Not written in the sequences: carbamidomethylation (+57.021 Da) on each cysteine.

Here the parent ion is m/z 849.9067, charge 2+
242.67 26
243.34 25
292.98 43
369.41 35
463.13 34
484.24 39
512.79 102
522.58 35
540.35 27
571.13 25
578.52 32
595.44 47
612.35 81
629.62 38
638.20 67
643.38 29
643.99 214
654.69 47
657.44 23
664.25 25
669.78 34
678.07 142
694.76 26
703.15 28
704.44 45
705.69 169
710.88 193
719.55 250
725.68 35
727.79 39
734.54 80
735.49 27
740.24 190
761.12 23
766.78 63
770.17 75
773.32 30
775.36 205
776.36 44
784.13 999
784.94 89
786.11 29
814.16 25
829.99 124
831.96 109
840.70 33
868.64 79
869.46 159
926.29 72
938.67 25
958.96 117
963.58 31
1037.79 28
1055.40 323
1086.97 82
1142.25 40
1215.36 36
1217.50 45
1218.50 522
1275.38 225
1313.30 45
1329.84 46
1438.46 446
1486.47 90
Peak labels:
643.99  y5
773.32  y6 +E
829.99  y7 +G
958.96  y8 +E
1215.36  y10 +QQ
1486.47  y12 +RD
484.24  b4
612.35  b5 +Q
740.24  b6 +Q
869.46  b7 +E
926.29  b8 +G
1055.40  b9 +E
1218.50  b10 +Y
1275.38  b11 +G
1438.46  b12 +Y
719.55  b12^2+
463.13  y4-18
1313.30  y11-17
710.88  b12-18^2+
775.36  b13-18^2+
784.13  b13^2+ or y13-18^2+
840.70  prec-18^2+
Call: IVRDQQEGEYGYEI
Probability: 99%
Modifications: none
Formula: C74H111N19O27
Theoretical neutral mass: 1697.7897 Da
Share of listed intensity explained: 68%
Bond coverage: 10 of 13
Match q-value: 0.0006
Observed mass: 1697.799 Da

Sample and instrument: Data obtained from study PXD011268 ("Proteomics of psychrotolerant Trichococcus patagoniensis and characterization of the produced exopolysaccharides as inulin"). Species: Trichococcus patagoniensis. The study examines cold adaptation in the psychrotolerant bacterium Trichococcus patagoniensis, which grows best at 30 °C but can grow below 0 °C and produces exopolysaccharide in the cold. Proteomes of cells grown at 0 °C and 30 °C were compared in quadruplicate cultures. Each sample was split into 4 gel slices, and the exopolysaccharide was characterised. Conditions of this sample: strain: DSM 18806T; material: cells; treatment: growth at 30 °C; extract: French press lysate, in-gel tryptic digest; fraction: gel slice d. Proteins were subjected to digestion with trypsin. Fragmentation: CID; instrument: LTQ Orbitrap. Fragment tolerance: 0.5 m/z.